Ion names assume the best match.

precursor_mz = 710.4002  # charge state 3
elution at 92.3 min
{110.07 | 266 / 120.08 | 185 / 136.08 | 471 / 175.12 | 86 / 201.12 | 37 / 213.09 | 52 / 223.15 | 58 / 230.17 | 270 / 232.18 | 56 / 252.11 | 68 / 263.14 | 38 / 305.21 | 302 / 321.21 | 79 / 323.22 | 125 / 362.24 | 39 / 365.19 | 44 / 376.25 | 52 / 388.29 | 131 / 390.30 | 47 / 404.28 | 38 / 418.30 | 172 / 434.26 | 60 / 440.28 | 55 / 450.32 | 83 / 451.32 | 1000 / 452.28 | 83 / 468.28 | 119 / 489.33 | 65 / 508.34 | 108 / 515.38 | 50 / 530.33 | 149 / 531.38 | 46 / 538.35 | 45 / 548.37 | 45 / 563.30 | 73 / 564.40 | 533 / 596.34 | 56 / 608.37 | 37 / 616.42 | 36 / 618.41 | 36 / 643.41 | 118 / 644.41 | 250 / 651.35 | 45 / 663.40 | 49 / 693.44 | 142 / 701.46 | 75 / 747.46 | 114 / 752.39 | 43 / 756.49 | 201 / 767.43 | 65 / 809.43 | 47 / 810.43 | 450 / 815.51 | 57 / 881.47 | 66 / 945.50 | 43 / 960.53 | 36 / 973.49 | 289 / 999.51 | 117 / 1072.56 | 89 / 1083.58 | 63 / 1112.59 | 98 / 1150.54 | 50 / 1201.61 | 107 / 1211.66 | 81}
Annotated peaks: 451.32 (y1 +K[+304.2071]) | 564.40 (y2 +I) | 701.46 (y3 +H) | 815.51 (y4 +N) | 767.43 (y10++) | 468.28 (b1 +[+304.2071]-Y) | 596.34 (b2 +Q) | 810.43 (b4 +DV) | 973.49 (b5 +Y) | 1072.56 (b6 +V) | 1201.61 (b7 +E) | 440.28 (a1) | 945.50 (a5) | 252.11 (internal NH) | 263.14 (internal VY) | 365.19 (internal LNH) | 110.07 (Imm-H) | 136.08 (Imm-Y) | 305.21 (intact tag)
Putative peptide: [+304.2071]-YQDVYVELNHIK[+304.2071]
Chance of being right: 99%
Modifications: a TMTpro tag on the N-terminus and a TMTpro tag on K12 | Molecular formula: C86[13C]14H155N19[15N]4O27 | Mass error: -1.2 ppm | Cleavages seen: 10 of 11 | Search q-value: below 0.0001 | Protein match: TRIO and F-actin-binding protein (Triobp, Q99KW3) | Protein positions: 1970-1981 | Species: Mus musculus

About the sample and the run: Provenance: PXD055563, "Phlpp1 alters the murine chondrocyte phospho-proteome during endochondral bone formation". Material from Mus musculus was analysed. Sample conditions: material: chondrocytes; extract: total protein (unenriched); fraction: 05. Digest: trypsin. The peptides were measured on Orbitrap Fusion Lumos.